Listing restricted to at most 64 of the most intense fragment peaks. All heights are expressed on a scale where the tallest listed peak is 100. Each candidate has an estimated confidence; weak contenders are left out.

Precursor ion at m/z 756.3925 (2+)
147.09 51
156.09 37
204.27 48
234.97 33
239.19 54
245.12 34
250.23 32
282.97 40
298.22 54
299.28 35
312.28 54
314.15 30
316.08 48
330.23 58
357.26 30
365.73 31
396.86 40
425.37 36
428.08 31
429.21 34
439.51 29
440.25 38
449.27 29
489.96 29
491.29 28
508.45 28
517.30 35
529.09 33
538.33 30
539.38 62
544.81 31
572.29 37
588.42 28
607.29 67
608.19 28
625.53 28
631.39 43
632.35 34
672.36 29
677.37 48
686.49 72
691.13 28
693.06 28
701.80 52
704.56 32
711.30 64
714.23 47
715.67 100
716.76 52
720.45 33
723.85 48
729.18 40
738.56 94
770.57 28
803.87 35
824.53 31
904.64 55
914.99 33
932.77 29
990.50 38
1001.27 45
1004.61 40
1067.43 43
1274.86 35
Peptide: HTVEVM[Oxidation]IPEAEIK
Probability: 90%
Modifications: oxidation on M6
Error: +0.2 ppm
Share of listed intensity explained: 10%
Bonds covered: 4 of 12
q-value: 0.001
Neutral mass: 1510.770 Da
Residues whose order the peaks leave open: H1-T2, V3-M6, P8-I12
Fragment ions:
m/z 147.09: y1+
m/z 239.19: b2+
m/z 357.26: b6++
m/z 449.27: b4-H2O+
m/z 538.33: a5+
m/z 686.49: y6+

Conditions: Proteins were proteolysed with trypsin. Fragmentation type: HCD. Fragment m/z values are accurate only to about 0.5.